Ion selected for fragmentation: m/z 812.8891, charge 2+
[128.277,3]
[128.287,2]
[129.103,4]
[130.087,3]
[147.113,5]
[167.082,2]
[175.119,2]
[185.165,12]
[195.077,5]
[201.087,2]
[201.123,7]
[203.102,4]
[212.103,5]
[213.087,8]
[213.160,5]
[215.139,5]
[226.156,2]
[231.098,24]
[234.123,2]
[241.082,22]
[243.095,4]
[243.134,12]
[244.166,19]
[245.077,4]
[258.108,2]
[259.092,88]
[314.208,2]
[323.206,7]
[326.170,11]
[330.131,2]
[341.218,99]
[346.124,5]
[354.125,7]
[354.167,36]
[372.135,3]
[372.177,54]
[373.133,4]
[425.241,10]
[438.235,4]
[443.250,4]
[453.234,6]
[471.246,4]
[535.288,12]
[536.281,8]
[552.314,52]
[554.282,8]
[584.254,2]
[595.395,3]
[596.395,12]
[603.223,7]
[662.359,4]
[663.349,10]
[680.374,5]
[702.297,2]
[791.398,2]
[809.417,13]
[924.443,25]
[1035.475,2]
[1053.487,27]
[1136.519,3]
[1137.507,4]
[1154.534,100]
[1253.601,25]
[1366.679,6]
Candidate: EELVTEDEQPNPPK 0.99
PTMs: none; Calculated mass: 1623.7628 Da; Matched intensity: 88%; Backbone bonds with an ion: 11 of 13; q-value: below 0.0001; Precursor neutral mass: 1623.764 Da; Order not fixed by the main ion series: P10-N11
Fragment assignments:
[128.277,3] unassigned
[128.287,2] unassigned
[129.103,4] y1-H2O
[130.087,3] y1-NH3
[147.113,5] y1
[167.082,2] unassigned
[175.119,2] unassigned
[185.165,12] int(LV-CO)
[195.077,5] unassigned
[201.087,2] unassigned
[201.123,7] int(VT)
[203.102,4] unassigned
[212.103,5] int(PN)
[213.087,8] unassigned
[213.160,5] int(LV)
[215.139,5] int(EL-CO)
[226.156,2] y2-H2O
[231.098,24] a2
[234.123,2] unassigned
[241.082,22] b2-H2O
[243.095,4] unassigned
[243.134,12] int(EL)
[244.166,19] y2
[245.077,4] int(ED)
[258.108,2] int(EQ)
[259.092,88] b2
[314.208,2] int(LVT)
[323.206,7] y3-H2O
[326.170,11] unassigned
[330.131,2] unassigned
[341.218,99] y3
[346.124,5] int(TED)
[354.125,7] unassigned
[354.167,36] b3-H2O
[372.135,3] unassigned
[372.177,54] b3
[373.133,4] int(DEQ)
[425.241,10] unassigned
[438.235,4] y4-NH3
[443.250,4] a4
[453.234,6] b4-H2O
[471.246,4] b4
[535.288,12] y5-NH3
[536.281,8] unassigned
[552.314,52] y5
[554.282,8] b5-H2O
[584.254,2] unassigned
[595.395,3] unassigned
[596.395,12] unassigned
[603.223,7] unassigned
[662.359,4] unassigned
[663.349,10] y6-NH3
[680.374,5] y6
[702.297,2] unassigned
[791.398,2] y7-H2O
[809.417,13] y7
[924.443,25] y8
[1035.475,2] y9-H2O
[1053.487,27] y9
[1136.519,3] y10-H2O
[1137.507,4] y10-NH3
[1154.534,100] y10
[1253.601,25] y11
[1366.679,6] y12

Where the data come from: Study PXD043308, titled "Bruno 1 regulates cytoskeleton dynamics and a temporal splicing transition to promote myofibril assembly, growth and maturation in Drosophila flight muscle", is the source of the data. Source species: Drosophila melanogaster. Sample details: material: flight muscle. Proteins were subjected to digestion with trypsin. Instrument = Q Exactive HF; fragmentation = HCD.